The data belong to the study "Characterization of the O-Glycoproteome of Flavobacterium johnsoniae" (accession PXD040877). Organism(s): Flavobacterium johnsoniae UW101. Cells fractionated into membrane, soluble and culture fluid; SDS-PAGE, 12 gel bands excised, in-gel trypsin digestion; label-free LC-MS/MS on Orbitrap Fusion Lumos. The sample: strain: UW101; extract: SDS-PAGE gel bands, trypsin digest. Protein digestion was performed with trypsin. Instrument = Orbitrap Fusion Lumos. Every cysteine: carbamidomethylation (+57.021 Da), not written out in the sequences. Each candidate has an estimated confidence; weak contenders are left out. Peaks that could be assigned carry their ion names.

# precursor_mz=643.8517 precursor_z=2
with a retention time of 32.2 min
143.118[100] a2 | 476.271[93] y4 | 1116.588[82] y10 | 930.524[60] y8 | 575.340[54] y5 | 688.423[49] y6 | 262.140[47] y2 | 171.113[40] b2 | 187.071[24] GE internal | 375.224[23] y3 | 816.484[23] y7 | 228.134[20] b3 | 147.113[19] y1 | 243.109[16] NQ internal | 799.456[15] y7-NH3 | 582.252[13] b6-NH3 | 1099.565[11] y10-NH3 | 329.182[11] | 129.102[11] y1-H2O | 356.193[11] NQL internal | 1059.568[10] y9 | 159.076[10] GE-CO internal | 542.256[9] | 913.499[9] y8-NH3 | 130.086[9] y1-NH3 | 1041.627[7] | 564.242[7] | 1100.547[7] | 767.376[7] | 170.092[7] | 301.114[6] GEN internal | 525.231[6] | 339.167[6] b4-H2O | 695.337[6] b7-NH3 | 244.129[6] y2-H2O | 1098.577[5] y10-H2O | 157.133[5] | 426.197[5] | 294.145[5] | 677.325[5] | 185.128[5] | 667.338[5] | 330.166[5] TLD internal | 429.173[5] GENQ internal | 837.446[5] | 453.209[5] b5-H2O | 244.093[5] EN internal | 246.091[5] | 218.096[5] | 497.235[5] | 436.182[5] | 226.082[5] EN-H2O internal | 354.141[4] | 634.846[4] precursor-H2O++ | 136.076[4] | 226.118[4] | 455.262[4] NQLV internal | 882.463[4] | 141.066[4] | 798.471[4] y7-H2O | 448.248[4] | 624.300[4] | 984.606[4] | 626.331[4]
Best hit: GLGENQLVTLDK
Assignment confidence: near certain
Not ruled out: none found
Modified residues: none
Calculated mass: 1285.6878 Da
Error: +0.8 ppm
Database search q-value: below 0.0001
Protein: Iron-containing alcohol dehydrogenase (Fjoh_0760, A5FLW9)
Protein's organism: Flavobacterium johnsoniae
Observed mass: 1285.689 Da